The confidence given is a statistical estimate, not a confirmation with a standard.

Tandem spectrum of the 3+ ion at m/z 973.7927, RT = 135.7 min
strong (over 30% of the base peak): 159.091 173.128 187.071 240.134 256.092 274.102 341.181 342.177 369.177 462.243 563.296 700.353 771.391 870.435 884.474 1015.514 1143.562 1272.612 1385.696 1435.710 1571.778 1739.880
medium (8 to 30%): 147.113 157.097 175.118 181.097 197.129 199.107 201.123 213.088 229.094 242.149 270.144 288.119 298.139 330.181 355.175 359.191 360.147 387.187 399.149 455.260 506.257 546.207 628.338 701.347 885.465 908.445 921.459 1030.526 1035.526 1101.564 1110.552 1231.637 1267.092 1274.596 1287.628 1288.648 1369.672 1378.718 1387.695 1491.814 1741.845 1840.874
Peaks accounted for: 175.118 y1+ +R | 462.243 y3+ +TW | 563.296 y4+ +T | 700.353 y5+ +H | 771.391 y6+ +A | 884.474 y7+ +I | 1015.514 y8+ +M | 1143.562 y9+ +Q | 1272.612 y10+ +E | 1385.696 y11+ +L | 1571.778 y12+ +W | 1739.880 y14+ +PA | 870.435 y14++ | 1267.092 y21++ | 187.071 b2+ +AD | 274.102 b3+ +S | 387.187 b4+ +I | 256.092 b3-H2O+ | 369.177 b4-H2O+ | 359.191 a4+ | 173.128 internal-SI-CO | 181.097 internal-TP-H2O | 199.107 internal-TP | 201.123 internal-SI | 270.144 internal-TPA | 288.119 internal-GET | 355.175 internal-PAW | 159.091 Imm-W
Suggested sequence: ADSIFTEEGETPAWLEQMIAHTTWR
Reliability: 99%
Could also be: -
Modifications: none
Monoisotopic mass: 2918.3545 Da
Precursor mass error: +0.6 ppm
Share of listed intensity explained: 62%
Bonds covered: 15 of 24
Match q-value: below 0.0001
Species: Homo sapiens
Order not shown by the fragments: A1-D2, F5-T11, P12-A13, T23-W24

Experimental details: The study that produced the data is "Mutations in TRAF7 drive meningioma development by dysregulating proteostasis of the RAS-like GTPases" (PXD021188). Taxonomy: Homo sapiens. Experimental condition: material: primary meningeal cells; extract: tryptic digest, total proteome. The protein sample was treated with trypsin for digestion. Instrument: Q Exactive HF.